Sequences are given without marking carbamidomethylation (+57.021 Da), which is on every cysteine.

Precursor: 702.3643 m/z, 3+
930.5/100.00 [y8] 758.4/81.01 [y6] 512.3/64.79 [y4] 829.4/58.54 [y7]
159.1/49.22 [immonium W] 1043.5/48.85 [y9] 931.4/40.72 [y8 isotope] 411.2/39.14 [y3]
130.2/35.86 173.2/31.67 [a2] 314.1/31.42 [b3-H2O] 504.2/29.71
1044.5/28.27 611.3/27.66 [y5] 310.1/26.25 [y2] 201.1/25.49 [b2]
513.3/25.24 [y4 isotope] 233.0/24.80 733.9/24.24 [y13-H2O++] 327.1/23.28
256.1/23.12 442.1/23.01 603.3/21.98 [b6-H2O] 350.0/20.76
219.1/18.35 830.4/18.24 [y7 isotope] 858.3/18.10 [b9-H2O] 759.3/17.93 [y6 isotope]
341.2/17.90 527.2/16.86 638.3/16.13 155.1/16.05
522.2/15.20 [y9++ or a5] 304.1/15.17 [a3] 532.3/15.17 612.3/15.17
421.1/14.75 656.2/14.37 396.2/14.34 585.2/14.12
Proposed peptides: {"VTMAFAPGTWLTAFVTTYK": "near certain, 99%"}
Mods: none
Monoisotopic mass: 2104.0703 Da
Precursor error: +0.3 ppm
Share of listed intensity explained: 67%
Protein's organism: Trichodesmium erythraeum
Measured neutral mass: 2104.071 Da
Stretches of unproven order: V1-T2, M3-W10, Y18-K19

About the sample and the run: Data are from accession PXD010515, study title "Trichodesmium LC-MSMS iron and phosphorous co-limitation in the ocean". Taxonomy: Trichodesmium erythraeum IMS101. Trichodesmium erythraeum IMS101 was grown under replete, iron-limited, phosphorus-limited and Fe/P co-limited conditions. Cell lines had been selected under 380 or 750 ppm CO2 for about 7 years. The study compares label-free proteomes across nutrient and CO2 treatments with three biological replicates each. The sample: strain: IMS101. The protein sample was treated with trypsin for digestion. Note that the instrument was Orbitrap Fusion. MS2 resolution: low (0.5 m/z tolerance).